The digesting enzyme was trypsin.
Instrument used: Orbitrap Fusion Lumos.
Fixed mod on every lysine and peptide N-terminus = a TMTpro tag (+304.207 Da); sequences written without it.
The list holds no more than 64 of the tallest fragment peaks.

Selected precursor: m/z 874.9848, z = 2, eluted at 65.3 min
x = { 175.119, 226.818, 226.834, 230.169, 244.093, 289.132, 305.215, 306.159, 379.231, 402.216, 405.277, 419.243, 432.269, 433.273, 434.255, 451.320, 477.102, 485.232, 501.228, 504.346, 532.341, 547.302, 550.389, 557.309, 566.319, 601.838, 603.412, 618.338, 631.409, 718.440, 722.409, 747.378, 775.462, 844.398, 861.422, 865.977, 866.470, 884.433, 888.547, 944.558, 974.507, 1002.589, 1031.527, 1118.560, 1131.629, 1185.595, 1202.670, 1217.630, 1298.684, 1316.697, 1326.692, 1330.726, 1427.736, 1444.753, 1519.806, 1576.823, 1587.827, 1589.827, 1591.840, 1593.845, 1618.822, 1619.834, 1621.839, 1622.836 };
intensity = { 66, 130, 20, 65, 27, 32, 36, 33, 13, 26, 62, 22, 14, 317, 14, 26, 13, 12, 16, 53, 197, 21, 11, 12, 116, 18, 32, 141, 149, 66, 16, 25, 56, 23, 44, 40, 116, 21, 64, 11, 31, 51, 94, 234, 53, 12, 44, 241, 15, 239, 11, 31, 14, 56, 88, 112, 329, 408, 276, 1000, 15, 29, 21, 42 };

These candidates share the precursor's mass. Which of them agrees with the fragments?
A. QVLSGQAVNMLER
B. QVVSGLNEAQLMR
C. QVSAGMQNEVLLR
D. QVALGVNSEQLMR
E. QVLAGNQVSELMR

Option B.

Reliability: high, 99%
Fragment annotation:
175.119  y1
306.159  y2
419.243  y3
547.302  y4
618.338  y5
747.378  y6
861.422  y7
974.507  y8
1031.527  y9
1118.560  y10
1217.630  y11
1316.697  y12
433.273  b1
532.341  b2
631.409  b3
718.440  b4
775.462  b5
888.547  b6
1002.589  b7
1131.629  b8
1202.670  b9
1330.726  b10
289.132  y2-NH3
402.216  y3-NH3
844.398  y7-NH3
1298.684  y12-H2O
405.277  a1
504.346  a2
603.412  a3
865.977  p-H2O++
866.470  p-NH3++
244.093  int NE
305.215  cleaved tag